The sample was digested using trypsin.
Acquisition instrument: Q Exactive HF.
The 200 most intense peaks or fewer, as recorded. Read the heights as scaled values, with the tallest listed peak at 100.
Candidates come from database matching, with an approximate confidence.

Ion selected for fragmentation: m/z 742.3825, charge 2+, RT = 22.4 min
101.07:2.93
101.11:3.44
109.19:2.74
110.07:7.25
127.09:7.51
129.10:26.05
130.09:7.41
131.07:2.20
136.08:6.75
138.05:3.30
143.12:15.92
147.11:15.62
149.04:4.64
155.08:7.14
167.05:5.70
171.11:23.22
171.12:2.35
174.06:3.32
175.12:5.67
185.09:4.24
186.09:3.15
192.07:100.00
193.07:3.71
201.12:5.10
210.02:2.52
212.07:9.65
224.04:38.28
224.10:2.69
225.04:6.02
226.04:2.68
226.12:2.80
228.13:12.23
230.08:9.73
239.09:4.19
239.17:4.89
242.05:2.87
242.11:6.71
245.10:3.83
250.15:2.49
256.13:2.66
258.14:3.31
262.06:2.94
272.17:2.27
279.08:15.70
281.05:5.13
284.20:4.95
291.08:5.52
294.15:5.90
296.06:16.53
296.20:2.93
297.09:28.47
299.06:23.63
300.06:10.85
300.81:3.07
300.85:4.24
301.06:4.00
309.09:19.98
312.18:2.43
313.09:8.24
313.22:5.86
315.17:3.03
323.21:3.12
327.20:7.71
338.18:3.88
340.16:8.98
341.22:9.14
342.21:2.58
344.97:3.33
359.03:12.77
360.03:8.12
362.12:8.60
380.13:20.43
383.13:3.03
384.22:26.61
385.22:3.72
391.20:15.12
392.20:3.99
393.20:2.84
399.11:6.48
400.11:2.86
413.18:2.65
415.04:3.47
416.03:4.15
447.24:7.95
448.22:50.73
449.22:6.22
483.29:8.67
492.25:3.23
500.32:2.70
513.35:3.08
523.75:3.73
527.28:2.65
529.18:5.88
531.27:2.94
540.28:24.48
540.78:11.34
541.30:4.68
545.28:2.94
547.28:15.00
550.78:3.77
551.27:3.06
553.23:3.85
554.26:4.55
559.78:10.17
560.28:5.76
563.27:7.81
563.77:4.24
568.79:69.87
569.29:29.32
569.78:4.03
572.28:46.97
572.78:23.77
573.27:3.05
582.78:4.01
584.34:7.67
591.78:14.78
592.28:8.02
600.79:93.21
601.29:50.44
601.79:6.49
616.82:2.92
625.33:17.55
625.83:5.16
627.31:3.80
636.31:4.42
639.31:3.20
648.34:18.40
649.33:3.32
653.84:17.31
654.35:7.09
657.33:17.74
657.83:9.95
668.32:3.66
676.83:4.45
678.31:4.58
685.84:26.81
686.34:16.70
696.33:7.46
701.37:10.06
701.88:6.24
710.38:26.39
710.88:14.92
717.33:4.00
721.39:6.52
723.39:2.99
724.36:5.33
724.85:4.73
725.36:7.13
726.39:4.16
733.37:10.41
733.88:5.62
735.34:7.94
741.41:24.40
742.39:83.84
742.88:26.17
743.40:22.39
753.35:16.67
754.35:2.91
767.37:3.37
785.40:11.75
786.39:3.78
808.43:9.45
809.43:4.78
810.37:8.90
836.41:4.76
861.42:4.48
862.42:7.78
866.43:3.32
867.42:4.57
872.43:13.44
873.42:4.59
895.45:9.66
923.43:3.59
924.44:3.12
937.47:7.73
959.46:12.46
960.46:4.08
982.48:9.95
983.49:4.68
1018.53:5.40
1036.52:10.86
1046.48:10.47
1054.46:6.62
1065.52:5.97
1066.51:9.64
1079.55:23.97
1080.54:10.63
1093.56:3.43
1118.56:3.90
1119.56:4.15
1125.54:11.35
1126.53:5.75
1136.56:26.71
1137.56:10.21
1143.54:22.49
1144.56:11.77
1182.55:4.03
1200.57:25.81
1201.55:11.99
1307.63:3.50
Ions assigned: Imm-K at 101.11, Imm-H at 110.07, y1-18 at 129.10, y1-17 at 130.09, a2 at 143.12, y1 at 147.11, b2 at 171.11, internal GPS-18 at 224.10, internal GIG at 228.13, internal GPS at 242.11, internal TVG at 258.14, b3 at 284.20, y2 at 294.15, a4 at 313.22, b4-18 at 323.21, y3-64 at 327.20, internal HTV at 338.18, b4 at 341.22, y4-64 at 384.22, y4-64 M+1 at 385.22, y3 at 391.20, y3 M+1 at 392.20, y7(2+) at 393.20, y4 at 448.22, y4 M+1 at 449.22, y5-64 at 483.29, y10(2+) at 523.75, y11-64(2+) at 540.28, y11-64(2+) M+1 at 540.78, y5 at 547.28, y11-18(2+) at 563.27, y11-18(2+) M+1 at 563.77, y12-64(2+) at 568.79, y12-64(2+) M+1 at 569.29, y11(2+) at 572.28, y11(2+) M+1 at 572.78, y6-64 at 584.34, y12-18(2+) at 591.78, y12-18(2+) M+1 at 592.28, y12(2+) at 600.79, y12(2+) M+1 at 601.29, y12(2+) M+2 at 601.79, y13-64(2+) at 625.33, y13-64(2+) M+1 at 625.83, y6 at 648.34, y14-64(2+) at 653.84, y13(2+) at 657.33, y13(2+) M+1 at 657.83, y14-18(2+) at 676.83, y14(2+) at 685.84, y14(2+) M+1 at 686.34, precursor-64(2+) at 710.38, precursor-64(2+) M+1 at 710.88, y7-64 at 721.39, precursor-18(2+) at 733.37, y7 at 785.40, y8-64 at 808.43, y8-64 M+1 at 809.43, y8 at 872.43, y9-64 at 895.45, b10 at 937.47, y9 at 959.46, b11-18 at 1018.53, b11 at 1036.52, y10 at 1046.48, b12 at 1093.56, y11-18 at 1125.54, y11-17 at 1126.53, y12-64 at 1136.56, y12-64 M+1 at 1137.56, y11 at 1143.54, y12-18 at 1182.55, y12 at 1200.57
Suggested sequence: IGIGPSSSHTVGPM[Oxidation]K [near certain]
Mods: oxidation on M14
Calculated monoisotopic mass: 1482.7501 Da
Precursor mass error: +0.3 ppm
Backbone bonds with an ion: 14 of 14
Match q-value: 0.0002
Neutral mass: 1482.750 Da
Order taken from the database: none